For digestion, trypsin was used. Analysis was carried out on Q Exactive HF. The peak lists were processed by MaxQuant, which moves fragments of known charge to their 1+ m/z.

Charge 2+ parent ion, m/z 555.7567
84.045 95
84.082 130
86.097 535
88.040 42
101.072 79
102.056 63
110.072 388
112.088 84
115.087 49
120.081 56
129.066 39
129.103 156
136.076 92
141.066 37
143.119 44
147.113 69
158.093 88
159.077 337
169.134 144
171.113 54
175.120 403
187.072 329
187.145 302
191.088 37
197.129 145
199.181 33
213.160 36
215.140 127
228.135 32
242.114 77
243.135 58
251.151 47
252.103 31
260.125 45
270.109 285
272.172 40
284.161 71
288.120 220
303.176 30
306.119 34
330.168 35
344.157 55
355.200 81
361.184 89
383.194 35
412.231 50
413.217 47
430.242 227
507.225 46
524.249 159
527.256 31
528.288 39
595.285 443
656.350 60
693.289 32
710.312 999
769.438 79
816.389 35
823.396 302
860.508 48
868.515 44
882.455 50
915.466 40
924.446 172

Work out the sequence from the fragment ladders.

The precursor ion at m/z 555.7567 carries charge 2+, so its neutral mass is 1109.499 Da.

The y series is read from the C-terminus and starts from water plus a proton (19.018):
y1 175.120: +156.102 = R
y(n) 361.184: +186.064 = a gap that fits W, or A + D, or E + G (order open)
y(n) 524.249: +163.065 = Y
y(n) 595.285: +71.036 = A
y(n) 710.312: +115.027 = D
y(n) 823.396: +113.084 = L/I
y(n) 924.446: +101.050 = T
Last y ion to MH+: 186.06 = a gap that fits W, or A + D, or E + G (order open)

b ladder, starting at 1.007 for a proton, read from the N-terminus:
b(n) 187.072: +186.065 = a gap that fits W, or A + D, or E + G (order open)
b(n) 288.120: +101.048 = T

Combined: (186.065 Da)TLDAY(186.064 Da)R. These steps give only the mass of each gap. Read L as L or I.

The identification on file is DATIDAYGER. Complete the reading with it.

Gap 186.065 -> DA (186.064)
Gap 186.064 -> GE (186.064)
Its calculated mass is 1109.499 Da, and the precursor gives 1109.499.

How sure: 99%
Fragment assignments:
y1 175.120
y3 361.184
y4 524.249
y5 595.285
y6 710.312
y7 823.396
y8 924.446
b2 187.072
b3 288.120
y1-NH3 158.093
y3-NH3 344.157
y4-NH3 507.225
y6-NH3 693.289
b3-H2O 270.109
b4-H2O 383.194
a1 88.040
a2 159.077
a3 260.125
int TI-CO 187.145
int TI-H2O 197.129
int TI 215.140
int TID 330.168
E-H2O immonium 84.045
L/I immonium 86.097
E immonium 102.056
R-NH3 immonium 112.088
Y immonium 136.076